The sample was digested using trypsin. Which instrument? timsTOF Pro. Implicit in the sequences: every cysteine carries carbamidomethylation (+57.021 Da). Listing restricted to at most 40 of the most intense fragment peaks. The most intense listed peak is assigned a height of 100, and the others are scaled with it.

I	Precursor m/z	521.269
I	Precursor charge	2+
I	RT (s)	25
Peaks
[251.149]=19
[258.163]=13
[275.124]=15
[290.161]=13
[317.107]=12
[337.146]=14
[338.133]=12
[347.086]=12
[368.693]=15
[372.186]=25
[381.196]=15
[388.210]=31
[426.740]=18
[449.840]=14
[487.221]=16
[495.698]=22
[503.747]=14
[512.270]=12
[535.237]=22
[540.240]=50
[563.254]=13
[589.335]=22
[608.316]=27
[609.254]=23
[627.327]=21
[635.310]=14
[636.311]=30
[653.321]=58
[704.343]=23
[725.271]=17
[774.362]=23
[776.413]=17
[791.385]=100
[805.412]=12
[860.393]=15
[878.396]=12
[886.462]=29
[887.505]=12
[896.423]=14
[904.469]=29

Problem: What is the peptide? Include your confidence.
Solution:
1. HLSDSINQK: almost certain, 99%

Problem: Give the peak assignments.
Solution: b2 = 251.149, y3-NH3 = 372.186, b5 = 540.240, b6-H2O = 635.310, b6 = 653.321, y7-NH3 = 774.362, y7 = 791.385, b8-NH3 = 878.396, y8-H2O = 886.462, y8 = 904.469